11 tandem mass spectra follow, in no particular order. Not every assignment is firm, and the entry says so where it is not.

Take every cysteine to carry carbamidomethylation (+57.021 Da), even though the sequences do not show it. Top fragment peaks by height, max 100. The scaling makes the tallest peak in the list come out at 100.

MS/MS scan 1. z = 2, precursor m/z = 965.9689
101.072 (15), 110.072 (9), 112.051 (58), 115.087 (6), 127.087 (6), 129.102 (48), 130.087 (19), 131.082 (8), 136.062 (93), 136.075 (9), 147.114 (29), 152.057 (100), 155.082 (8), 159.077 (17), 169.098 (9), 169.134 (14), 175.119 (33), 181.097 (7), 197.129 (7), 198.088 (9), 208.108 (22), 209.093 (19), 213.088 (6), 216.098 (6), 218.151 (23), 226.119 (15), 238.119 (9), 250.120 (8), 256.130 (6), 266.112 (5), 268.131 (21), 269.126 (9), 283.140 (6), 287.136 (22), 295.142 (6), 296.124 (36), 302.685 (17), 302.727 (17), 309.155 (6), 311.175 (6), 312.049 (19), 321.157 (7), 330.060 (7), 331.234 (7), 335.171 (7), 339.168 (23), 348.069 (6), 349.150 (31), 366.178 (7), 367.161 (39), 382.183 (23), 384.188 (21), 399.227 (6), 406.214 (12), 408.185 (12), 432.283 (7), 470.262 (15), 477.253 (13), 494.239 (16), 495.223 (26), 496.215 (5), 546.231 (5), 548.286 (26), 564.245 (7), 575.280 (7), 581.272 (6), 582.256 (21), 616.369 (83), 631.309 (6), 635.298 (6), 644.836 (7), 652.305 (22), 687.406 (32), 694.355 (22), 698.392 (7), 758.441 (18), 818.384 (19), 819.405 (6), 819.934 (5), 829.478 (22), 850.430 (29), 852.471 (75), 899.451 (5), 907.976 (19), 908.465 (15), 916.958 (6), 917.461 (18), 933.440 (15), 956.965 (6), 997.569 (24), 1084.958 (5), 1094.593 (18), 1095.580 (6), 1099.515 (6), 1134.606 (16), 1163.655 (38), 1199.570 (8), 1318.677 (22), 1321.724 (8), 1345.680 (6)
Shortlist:
1) QPSAQSAPS[Phospho]PAAAAPSTLAK, high, 99%
Modified residues: phosphorylation on S9
Matched intensity: 41%
Observed mass: 1929.923 Da
Residues whose order the peaks leave open: Q1-P2, S3-A4, Q5-A7, P8-S9, P10-A11, P15-S16
Peak identities: 147.114 [y1], 218.151 [y2], 331.234 [y3], 432.283 [y4], 616.369 [y6], 687.406 [y7], 758.441 [y8], 829.478 [y9], 997.569 [y11], 631.309 [y13 2+], 226.119 [b2], 384.188 [b4], 129.102 [y1-H2O], 130.087 [y1-NH3], 1163.655 [y13-H3PO4], 1321.724 [y15-H3PO4], 208.108 [b2-H2O], 209.093 [b2-NH3], 295.142 [b3-H2O], 296.124 [b3-NH3], 366.178 [b4-H2O], 367.161 [b4-NH3], 494.239 [b5-H2O], 495.223 [b5-NH3], 581.272 [b6-H2O], 582.256 [b6-NH3], 652.305 [b7-H2O], 933.440 [b10-H3PO4], 101.072 [a1], 956.965 [precursor-H2O 2+], 238.119 [int PSA-H2O], 256.130 [int PSA], 269.126 [int SAQ-H2O], 287.136 [int SAQ], 399.227 [int PSTL], 470.262 [int PSTLA]

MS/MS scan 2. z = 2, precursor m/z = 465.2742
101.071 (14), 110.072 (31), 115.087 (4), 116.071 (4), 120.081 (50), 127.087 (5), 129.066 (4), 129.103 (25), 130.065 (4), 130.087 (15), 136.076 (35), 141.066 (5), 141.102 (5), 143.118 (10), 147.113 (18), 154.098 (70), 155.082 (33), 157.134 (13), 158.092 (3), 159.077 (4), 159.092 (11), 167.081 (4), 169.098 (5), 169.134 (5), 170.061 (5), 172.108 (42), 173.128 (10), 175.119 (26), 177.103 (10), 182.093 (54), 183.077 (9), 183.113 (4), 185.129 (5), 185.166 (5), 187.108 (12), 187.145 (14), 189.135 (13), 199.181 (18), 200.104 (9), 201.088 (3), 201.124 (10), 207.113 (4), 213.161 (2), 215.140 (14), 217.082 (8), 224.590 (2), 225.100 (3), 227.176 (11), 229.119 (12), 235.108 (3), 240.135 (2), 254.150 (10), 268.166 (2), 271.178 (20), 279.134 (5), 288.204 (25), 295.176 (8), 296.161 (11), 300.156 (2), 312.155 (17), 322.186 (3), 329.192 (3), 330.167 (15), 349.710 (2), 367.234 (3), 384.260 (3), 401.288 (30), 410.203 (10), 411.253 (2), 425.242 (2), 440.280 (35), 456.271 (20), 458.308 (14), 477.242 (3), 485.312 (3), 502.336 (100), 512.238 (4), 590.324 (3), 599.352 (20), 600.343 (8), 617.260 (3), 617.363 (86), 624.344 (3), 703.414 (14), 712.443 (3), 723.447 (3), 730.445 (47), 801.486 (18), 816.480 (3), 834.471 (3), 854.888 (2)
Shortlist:
1) QALDTLVR[Methyl], fairly high, 85%
Modified residues: methylation on R8
Matched intensity: 53%
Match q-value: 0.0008
Observed mass: 928.534 Da
Residues whose order the peaks leave open: none
Peak identities: 189.135 [y1], 288.204 [y2], 401.288 [y3], 502.336 [y4], 617.363 [y5], 730.445 [y6], 801.486 [y7], 200.104 [b2], 271.178 [y2-NH3], 384.260 [y3-NH3], 485.312 [y4-NH3], 599.352 [y5-H2O], 712.443 [y6-H2O], 182.093 [b2-H2O], 183.077 [b2-NH3], 295.176 [b3-H2O], 296.161 [b3-NH3], 410.203 [b4-H2O], 512.238 [b5-NH3], 101.071 [a1], 172.108 [a2], 456.271 [precursor-H2O 2+], 157.134 [int AL-CO], 185.129 [int AL], 185.166 [int LV-CO], 187.145 [int TL-CO], 201.124 [int LD-CO], 213.161 [int LV], 215.140 [int TL], 217.082 [int DT], 229.119 [int LD], 300.156 [int ALD], 312.155 [int LDT-H2O], 330.167 [int LDT]

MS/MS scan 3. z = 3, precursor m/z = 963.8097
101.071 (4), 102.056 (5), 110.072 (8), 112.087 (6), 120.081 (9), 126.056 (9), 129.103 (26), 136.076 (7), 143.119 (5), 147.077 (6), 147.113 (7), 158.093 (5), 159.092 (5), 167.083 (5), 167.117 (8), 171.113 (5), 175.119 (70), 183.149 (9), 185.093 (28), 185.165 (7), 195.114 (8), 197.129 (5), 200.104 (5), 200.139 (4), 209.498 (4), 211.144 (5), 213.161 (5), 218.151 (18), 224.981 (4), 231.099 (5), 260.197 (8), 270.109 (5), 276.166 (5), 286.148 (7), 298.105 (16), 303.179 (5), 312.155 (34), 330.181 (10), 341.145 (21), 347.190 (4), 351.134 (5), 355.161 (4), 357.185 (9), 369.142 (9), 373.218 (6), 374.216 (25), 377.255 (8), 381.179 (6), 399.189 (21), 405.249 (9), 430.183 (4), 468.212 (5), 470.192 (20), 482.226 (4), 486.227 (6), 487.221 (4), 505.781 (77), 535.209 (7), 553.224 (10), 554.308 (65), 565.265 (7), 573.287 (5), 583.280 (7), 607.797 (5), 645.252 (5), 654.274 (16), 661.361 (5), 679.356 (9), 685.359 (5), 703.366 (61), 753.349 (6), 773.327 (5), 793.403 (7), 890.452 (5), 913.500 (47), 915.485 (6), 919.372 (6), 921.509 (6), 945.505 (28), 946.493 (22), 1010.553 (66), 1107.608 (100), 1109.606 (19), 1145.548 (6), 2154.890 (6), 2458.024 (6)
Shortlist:
1) EEGATTTTTTSPVDSTTTPPPLPSATEAK selected as M+1, fairly high, 90%
Modified residues: none
Matched intensity: 57%
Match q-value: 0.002
Observed mass: 2888.407 Da (M+1 peak)
Residues whose order the peaks leave open: E1-T18, P21-L22, P23-T26
Peak identities: 147.113 [y1], 218.151 [y2], 347.190 [y3], 703.366 [y7], 913.500 [y9], 1010.553 [y10], 505.781 [y10 2+], 1107.608 [y11], 554.308 [y11 2+], 129.103 [y1-H2O], 200.139 [y2-H2O], 685.359 [y7-H2O], 298.105 [b3-H2O], 369.142 [b4-H2O], 470.192 [b5-H2O], 773.327 [b8-H2O], 102.056 [a1], 231.099 [a2], 167.083 [int SP-H2O], 167.117 [int PP-CO], 183.149 [int PL-CO], 185.093 [int SP], 195.114 [int PP], 197.129 [int PV], 211.144 [int PL], 312.155 [int PVD], 399.189 [int SPVD], 405.249 [int PPPL]

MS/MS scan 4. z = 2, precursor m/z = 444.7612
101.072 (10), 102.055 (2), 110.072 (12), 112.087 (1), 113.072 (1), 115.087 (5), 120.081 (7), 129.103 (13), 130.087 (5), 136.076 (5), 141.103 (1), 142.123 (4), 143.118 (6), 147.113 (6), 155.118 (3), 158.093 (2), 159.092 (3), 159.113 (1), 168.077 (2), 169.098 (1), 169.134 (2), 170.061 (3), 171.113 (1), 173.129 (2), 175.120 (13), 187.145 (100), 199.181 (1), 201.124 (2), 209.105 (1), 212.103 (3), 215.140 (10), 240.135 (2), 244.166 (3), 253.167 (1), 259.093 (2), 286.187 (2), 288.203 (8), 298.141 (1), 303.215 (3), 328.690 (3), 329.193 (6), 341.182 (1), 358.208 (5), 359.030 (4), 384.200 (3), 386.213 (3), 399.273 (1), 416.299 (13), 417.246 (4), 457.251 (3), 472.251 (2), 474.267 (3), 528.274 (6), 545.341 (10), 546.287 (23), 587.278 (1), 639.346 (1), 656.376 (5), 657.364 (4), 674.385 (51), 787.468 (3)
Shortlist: unassigned
Observed mass: 887.508 Da

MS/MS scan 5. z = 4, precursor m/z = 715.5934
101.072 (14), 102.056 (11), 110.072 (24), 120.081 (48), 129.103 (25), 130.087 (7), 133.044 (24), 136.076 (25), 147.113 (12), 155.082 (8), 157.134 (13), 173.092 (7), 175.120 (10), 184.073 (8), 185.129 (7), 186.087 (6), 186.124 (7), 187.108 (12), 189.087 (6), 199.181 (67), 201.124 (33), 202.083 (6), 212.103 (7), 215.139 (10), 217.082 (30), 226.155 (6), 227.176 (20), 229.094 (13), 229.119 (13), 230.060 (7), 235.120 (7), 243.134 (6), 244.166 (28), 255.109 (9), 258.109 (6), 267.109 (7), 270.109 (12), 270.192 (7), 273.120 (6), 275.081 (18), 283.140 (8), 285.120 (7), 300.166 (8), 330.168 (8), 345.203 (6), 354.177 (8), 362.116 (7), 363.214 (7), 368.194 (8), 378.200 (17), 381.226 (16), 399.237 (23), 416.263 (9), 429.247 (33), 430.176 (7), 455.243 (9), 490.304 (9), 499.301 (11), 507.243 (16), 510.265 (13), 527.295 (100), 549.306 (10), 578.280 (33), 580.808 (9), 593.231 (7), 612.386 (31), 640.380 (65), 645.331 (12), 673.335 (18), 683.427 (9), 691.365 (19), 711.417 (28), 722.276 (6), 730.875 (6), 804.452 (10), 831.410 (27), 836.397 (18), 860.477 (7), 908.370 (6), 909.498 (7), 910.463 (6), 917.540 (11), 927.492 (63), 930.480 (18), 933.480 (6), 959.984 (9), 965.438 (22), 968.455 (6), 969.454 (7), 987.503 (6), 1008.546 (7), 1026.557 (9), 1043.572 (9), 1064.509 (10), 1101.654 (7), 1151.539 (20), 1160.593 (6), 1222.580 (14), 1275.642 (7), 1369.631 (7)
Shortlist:
1) RLEQIATDVCNSTFASVEYYEHPK selected as M+2, fairly high, 95%
2) RLEQIATDVCN[Deamidated]STFASVEYYEHPK selected as M+1, very low, 5%
A deamidated peptide is hard to tell from a heavier isotope of the unmodified one.
Modified residues: only the fixed ones
Matched intensity: 62%
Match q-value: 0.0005
Observed mass: 2858.344 Da (M+2 peak)
Residues whose order the peaks leave open: R1-L2, T7-D8, C10-F14
Peak identities, assuming the first: 147.113 [y1], 244.166 [y2], 381.226 [y3], 510.265 [y4], 673.335 [y5], 836.397 [y6], 965.438 [y7], 1064.509 [y8], 1151.539 [y9], 1222.580 [y10], 270.192 [b2], 399.237 [b3], 527.295 [b4], 640.380 [b5], 711.417 [b6], 927.492 [b8], 1026.557 [b9], 129.103 [y1-H2O], 130.087 [y1-NH3], 226.155 [y2-H2O], 363.214 [y3-H2O], 910.463 [b8-NH3], 455.243 [b8-H2O 2+], 1008.546 [b9-H2O], 499.301 [a4], 612.386 [a5], 155.082 [int AT-H2O], 157.134 [int IA-CO], 173.092 [int AT], 184.073 [int NS-H2O], 185.129 [int IA], 187.108 [int SV], 189.087 [int ST], 201.124 [int VE-CO], 202.083 [int NS], 215.139 [int LE-CO], 217.082 [int TD], 229.119 [int VE], 235.120 [int HP], 243.134 [int LE], 258.109 [int EQ], 267.109 [int EH], 275.081 [int CN], 362.116 [int CNS], 430.176 [int YEH], 101.072 [immonium Q], 102.056 [immonium E], 110.072 [immonium H], 120.081 [immonium F], 133.044 [immonium C(cam)], 136.076 [immonium Y]

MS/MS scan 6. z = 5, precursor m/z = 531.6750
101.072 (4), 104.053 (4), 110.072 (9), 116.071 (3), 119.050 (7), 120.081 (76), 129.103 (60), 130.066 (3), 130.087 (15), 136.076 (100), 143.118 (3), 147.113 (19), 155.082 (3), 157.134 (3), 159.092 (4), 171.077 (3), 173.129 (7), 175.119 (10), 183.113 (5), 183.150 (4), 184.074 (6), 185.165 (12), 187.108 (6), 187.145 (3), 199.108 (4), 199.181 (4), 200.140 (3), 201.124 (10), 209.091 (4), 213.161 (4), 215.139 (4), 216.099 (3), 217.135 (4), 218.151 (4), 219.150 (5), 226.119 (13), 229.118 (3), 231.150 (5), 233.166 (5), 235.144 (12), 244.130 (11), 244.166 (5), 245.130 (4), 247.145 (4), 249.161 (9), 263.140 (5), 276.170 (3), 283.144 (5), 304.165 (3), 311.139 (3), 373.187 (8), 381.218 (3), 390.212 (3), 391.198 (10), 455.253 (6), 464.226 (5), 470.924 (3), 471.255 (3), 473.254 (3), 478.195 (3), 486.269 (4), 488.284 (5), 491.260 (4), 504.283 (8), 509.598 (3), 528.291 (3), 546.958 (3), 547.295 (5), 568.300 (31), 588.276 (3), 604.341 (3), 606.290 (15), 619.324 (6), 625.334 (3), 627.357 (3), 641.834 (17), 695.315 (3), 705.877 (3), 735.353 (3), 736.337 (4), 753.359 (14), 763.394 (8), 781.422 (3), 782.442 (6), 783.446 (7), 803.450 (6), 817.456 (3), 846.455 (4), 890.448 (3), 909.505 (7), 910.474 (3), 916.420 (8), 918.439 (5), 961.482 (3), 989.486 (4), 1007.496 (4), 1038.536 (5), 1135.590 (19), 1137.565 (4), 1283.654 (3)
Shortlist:
1) KFNTDFYVLDKFPEGARPFYAK selected as M+1, high, 99%
Modified residues: none
Matched intensity: 71%
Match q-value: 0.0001
Observed mass: 2653.339 Da (M+1 peak)
Residues whose order the peaks leave open: K1-F2, G15-A16
Peak identities: 147.113 [y1], 218.151 [y2], 381.218 [y3], 528.291 [y4], 625.334 [y5], 781.422 [y6], 909.505 [y8], 455.253 [y8 2+], 1038.536 [y9], 1135.590 [y10], 568.300 [y10 2+], 641.834 [y11 2+], 705.877 [y12 2+], 470.924 [y12 3+], 763.394 [y13 2+], 546.958 [y14 3+], 276.170 [b2], 390.212 [b3], 491.260 [b4], 606.290 [b5], 753.359 [b6], 916.420 [b7], 129.103 [y1-H2O], 130.087 [y1-NH3], 200.140 [y2-H2O], 201.124 [y2-NH3], 373.187 [b3-NH3], 473.254 [b4-H2O], 588.276 [b5-H2O], 735.353 [b6-H2O], 736.337 [b6-NH3], 185.165 [int VL-CO], 213.161 [int VL], 216.099 [int NT], 217.135 [int FP-CO], 229.118 [int LD], 235.144 [int YV-CO], 244.130 [int DK], 245.130 [int FP], 263.140 [int YV], 283.144 [int FY-CO], 311.139 [int FY], 391.198 [int DKF], 478.195 [int FNTD], 504.283 [int LDKF], 120.081 [immonium F], 136.076 [immonium Y], 471.255 [y12 3+ M+1], 547.295 [y14 3+ M+1]

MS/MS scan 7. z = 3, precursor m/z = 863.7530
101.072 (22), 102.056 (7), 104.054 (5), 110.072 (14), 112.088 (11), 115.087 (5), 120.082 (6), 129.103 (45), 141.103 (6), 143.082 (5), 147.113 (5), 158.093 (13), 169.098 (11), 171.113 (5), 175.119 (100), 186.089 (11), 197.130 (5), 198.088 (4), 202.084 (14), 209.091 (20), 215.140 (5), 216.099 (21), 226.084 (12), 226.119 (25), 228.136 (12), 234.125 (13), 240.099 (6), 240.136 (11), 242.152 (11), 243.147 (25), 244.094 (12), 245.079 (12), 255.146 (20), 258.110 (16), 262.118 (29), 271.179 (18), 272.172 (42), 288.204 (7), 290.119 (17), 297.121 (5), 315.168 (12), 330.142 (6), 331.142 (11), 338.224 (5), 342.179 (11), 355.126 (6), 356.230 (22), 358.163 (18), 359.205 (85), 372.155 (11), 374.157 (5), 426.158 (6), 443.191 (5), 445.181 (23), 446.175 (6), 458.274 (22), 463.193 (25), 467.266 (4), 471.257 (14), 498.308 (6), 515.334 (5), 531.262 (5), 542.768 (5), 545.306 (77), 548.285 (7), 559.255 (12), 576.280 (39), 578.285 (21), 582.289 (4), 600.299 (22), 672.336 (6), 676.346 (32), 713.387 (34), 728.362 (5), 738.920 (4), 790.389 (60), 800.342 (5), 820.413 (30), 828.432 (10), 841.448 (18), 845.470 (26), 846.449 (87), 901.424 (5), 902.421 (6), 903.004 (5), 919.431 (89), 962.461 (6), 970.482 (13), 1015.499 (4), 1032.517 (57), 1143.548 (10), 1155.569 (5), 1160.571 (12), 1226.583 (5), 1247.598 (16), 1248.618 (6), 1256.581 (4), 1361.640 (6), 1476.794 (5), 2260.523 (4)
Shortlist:
1) NKIDEIQENAANSQLENMSVSPR selected as M+2, high, 98%
Modified residues: none
Matched intensity: 64%
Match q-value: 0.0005
Observed mass: 2588.237 Da (M+2 peak)
Residues whose order the peaks leave open: N1-K2
Peak identities: 175.119 [y1], 272.172 [y2], 359.205 [y3], 458.274 [y4], 545.306 [y5], 676.346 [y6], 790.389 [y7], 919.431 [y8], 1032.517 [y9], 1160.571 [y10], 1247.598 [y11], 1361.640 [y12], 243.147 [b2], 356.230 [b3], 471.257 [b4], 600.299 [b5], 713.387 [b6], 841.448 [b7], 970.482 [b8], 542.768 [b9 2+], 1155.569 [b10], 578.285 [b10 2+], 158.093 [y1-NH3], 255.146 [y2-NH3], 342.179 [y3-NH3], 901.424 [y8-H2O], 1015.499 [y9-NH3], 1143.548 [y10-NH3], 226.119 [b2-NH3], 338.224 [b3-H2O], 582.289 [b5-H2O], 115.087 [int AA-CO], 143.082 [int AA], 186.089 [int NA], 198.088 [int SQ-H2O], 202.084 [int NS], 216.099 [int SQ], 226.084 [int EN-H2O], 240.099 [int QE-H2O], 242.152 [int IQ], 244.094 [int EN], 245.079 [int DE], 258.110 [int QE], 330.142 [int NSQ], 358.163 [int IDE], 372.155 [int QEN], 443.191 [int QENA], 101.072 [immonium Q], 102.056 [immonium E], 104.054 [immonium M], 112.088 [immonium R-NH3], 902.421 [y8-H2O M+1]

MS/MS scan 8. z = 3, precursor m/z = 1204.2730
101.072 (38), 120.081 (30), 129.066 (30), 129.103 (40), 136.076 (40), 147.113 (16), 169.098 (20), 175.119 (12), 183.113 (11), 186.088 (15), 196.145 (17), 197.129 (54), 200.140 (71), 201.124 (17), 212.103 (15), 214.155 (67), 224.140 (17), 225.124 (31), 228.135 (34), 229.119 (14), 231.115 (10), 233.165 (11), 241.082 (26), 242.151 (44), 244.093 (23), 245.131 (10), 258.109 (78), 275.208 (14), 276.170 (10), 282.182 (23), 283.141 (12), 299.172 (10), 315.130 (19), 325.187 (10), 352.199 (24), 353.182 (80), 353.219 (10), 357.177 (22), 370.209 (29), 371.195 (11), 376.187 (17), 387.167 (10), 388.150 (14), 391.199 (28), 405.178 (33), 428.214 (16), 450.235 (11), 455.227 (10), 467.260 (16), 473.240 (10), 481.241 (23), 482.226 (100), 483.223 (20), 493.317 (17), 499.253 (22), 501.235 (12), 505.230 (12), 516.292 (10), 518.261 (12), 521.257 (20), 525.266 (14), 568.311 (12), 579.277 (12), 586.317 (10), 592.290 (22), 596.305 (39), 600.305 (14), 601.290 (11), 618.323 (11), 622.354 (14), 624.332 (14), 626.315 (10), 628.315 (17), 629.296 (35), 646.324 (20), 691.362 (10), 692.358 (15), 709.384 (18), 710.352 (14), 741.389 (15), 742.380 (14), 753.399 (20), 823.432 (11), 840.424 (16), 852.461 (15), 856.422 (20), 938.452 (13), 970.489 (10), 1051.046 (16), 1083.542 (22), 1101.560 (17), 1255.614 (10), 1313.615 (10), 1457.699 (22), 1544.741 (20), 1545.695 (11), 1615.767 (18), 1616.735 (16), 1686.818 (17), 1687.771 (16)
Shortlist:
1) QIQEFIDLNPALAN[Deamidated]ELLAASGSSGTTDVMEAFKK selected as M+1, low, 45%
2) QIQEFIDLNPALANELLAASGSSGTTDVMEAFKK selected as M+2, low, 40%
A deamidated peptide is hard to tell from a heavier isotope of the unmodified one.
Observed mass: 3609.797 Da (M+1 peak)
Peak identities, assuming the first: 147.113 [y1], 275.208 [y2], 493.317 [y4], 622.354 [y5], 753.399 [y6], 852.461 [y7], 1457.699 [y14], 1544.741 [y15], 1615.767 [y16], 1686.818 [y17], 242.151 [b2], 370.209 [b3], 499.253 [b4], 646.324 [b5], 1101.560 [b9], 129.103 [y1-H2O], 224.140 [b2-H2O], 225.124 [b2-NH3], 352.199 [b3-H2O], 353.182 [b3-NH3], 481.241 [b4-H2O], 482.226 [b4-NH3], 628.315 [b5-H2O], 629.296 [b5-NH3], 741.389 [b6-H2O], 742.380 [b6-NH3], 856.422 [b7-H2O], 970.489 [b8-NH3], 1083.542 [b9-H2O], 101.072 [a1], 214.155 [a2], 618.323 [a5], 169.098 [int PA], 200.140 [int LN-CO], 201.124 [int ID-CO], 212.103 [int NP], 228.135 [int LN], 229.119 [int ID], 231.115 [int VM], 258.109 [int QE], 276.170 [int FK], 282.182 [int PAL], 283.141 [int NPA], 325.187 [int LNP], 353.219 [int PALA], 371.195 [int IQE], 376.187 [int FID], 387.167 [int QEF-H2O], 405.178 [int QEF], 505.230 [int EFID], 518.261 [int IQEF], 120.081 [immonium F]

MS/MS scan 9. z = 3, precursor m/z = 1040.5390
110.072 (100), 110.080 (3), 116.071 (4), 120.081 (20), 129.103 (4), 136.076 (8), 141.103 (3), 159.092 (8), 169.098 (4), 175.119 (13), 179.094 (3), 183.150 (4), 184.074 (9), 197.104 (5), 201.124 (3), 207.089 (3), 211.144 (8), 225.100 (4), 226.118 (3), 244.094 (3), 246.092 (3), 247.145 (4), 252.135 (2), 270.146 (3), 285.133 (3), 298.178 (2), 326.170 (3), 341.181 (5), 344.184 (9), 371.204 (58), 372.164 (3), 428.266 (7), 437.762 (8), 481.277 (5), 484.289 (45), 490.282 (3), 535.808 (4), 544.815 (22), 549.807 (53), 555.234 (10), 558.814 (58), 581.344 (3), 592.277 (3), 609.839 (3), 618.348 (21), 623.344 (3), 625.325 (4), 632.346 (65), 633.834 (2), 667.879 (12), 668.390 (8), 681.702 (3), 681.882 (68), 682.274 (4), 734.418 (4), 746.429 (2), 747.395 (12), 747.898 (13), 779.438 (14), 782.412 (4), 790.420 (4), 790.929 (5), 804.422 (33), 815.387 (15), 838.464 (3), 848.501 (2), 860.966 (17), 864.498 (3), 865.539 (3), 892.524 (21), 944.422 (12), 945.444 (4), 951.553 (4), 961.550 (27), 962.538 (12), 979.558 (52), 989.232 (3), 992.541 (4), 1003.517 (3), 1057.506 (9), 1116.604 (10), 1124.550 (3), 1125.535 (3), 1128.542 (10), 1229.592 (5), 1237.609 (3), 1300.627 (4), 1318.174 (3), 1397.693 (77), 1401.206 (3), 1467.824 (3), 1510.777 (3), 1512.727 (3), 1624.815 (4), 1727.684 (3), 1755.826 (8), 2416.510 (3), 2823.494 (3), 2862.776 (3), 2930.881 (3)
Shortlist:
1) RVDIPPTISHFVMNLPATAIEFLGCYR selected as M+2, high, 99%
Modified residues: only the fixed ones
Matched intensity: 81%
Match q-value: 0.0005
Observed mass: 3118.595 Da (M+2 peak)
Residues whose order the peaks leave open: R1-D3, P6-T7, F22-L23, G24-Y26
Peak identities: 175.119 [y1], 555.234 [y4], 815.387 [y6], 944.422 [y7], 1057.506 [y8], 1128.542 [y9], 1229.592 [y10], 1300.627 [y11], 1397.693 [y12], 1510.777 [y13], 1624.815 [y14], 1755.826 [y15], 371.204 [b3], 484.289 [b4], 581.344 [b5], 779.438 [b7], 892.524 [b8], 979.558 [b9], 490.282 [b9 2+], 1116.604 [b10], 558.814 [b10 2+], 632.346 [b11 2+], 681.882 [b12 2+], 747.395 [b13 2+], 804.422 [b14 2+], 860.966 [b15 2+], 120.081 [b2-NH3 2+], 437.762 [b8-H2O 2+], 961.550 [b9-H2O], 962.538 [b9-NH3], 481.277 [b9-H2O 2+], 549.807 [b10-H2O 2+], 623.344 [b11-H2O 2+], 141.103 [int PA-CO], 169.098 [int PA], 183.150 [int IP-CO], 197.104 [int SH-CO], 201.124 [int IS], 207.089 [int SH-H2O], 211.144 [int IP], 225.100 [int SH], 246.092 [int MN], 247.145 [int FV], 252.135 [int PAT-H2O], 270.146 [int PAT], 285.133 [int HF], 326.170 [int DIP], 341.181 [int PATA], 372.164 [int SHF], 110.072 [immonium H], 136.076 [immonium Y], 747.898 [b13 2+ M+1]

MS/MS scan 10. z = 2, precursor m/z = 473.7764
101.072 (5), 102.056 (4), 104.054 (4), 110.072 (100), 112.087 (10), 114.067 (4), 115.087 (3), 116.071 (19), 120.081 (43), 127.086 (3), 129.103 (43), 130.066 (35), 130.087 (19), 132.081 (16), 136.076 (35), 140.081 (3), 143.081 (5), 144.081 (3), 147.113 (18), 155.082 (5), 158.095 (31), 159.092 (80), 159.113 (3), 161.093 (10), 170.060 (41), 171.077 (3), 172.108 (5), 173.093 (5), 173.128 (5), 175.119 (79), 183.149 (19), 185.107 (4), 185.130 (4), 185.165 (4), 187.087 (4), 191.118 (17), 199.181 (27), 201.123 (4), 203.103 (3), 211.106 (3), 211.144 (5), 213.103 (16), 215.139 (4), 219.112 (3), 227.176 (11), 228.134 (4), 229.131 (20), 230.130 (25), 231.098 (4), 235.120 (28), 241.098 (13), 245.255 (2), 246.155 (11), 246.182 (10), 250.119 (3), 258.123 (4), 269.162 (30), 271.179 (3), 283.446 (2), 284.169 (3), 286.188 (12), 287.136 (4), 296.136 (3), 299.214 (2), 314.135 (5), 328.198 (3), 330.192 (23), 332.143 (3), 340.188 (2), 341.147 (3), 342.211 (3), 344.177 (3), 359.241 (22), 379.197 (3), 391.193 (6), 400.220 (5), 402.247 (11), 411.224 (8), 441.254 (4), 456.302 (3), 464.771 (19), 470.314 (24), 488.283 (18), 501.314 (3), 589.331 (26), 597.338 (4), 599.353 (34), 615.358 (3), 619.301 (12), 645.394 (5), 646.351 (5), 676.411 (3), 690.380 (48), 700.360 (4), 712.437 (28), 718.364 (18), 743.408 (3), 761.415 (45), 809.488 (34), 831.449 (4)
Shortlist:
1) HPLEALPR[Methyl], medium, 70%
Observed mass: 945.538 Da
Peak identities: 286.188 [y2], 470.314 [y4], 599.353 [y5], 712.437 [y6], 809.488 [y7], 235.120 [b2], 172.108 [y1-NH3], 269.162 [y2-NH3], 330.192 [b3-H2O], 464.771 [precursor-H2O 2+], 340.188 [int PLE], 411.224 [int PLEA], 102.056 [immonium E], 110.072 [immonium H]

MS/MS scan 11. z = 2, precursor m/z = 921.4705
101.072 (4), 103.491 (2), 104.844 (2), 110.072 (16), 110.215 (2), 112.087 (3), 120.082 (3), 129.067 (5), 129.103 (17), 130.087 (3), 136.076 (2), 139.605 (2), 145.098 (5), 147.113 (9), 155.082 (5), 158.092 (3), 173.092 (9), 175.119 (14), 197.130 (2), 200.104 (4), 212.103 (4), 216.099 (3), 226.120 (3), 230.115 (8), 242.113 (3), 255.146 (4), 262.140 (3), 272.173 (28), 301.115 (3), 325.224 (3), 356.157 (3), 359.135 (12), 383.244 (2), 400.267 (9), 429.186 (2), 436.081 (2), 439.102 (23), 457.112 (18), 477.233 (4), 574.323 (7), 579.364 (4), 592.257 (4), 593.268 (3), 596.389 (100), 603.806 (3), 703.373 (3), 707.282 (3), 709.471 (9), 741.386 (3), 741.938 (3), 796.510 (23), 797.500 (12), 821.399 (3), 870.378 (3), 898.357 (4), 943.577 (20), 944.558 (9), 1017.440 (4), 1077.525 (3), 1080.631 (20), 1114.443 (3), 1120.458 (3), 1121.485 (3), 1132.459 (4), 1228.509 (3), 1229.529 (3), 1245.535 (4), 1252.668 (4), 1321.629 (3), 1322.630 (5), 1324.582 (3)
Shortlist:
1) GAASSNTGDHFSIPVKPR selected as M+1, high, 99%
Modified residues: none
Matched intensity: 60%
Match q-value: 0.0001
Observed mass: 1840.926 Da (M+1 peak)
Residues whose order the peaks leave open: G1-A2, S4-T7, G8-D9, P14-V15
Peak identities: 175.119 [y1], 272.173 [y2], 400.267 [y3], 596.389 [y5], 709.471 [y6], 796.510 [y7], 943.577 [y8], 1080.631 [y9], 1252.668 [y11], 129.067 [b2], 200.104 [b3], 898.357 [b10], 1132.459 [b12], 1245.535 [b13], 158.092 [y1-NH3], 255.146 [y2-NH3], 383.244 [y3-NH3], 579.364 [y5-NH3], 356.157 [b5-H2O], 1114.443 [b12-H2O], 1228.509 [b13-NH3], 1324.582 [b14-H2O], 101.072 [a2], 197.130 [int PV], 212.103 [int AAS-H2O], 216.099 [int NT], 230.115 [int AAS], 325.224 [int PVK], 110.072 [immonium H], 112.087 [immonium R-NH3], 120.082 [immonium F]

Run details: The analysed material came from Neurospora crassa. Digested with trypsin. The instrument was Q Exactive.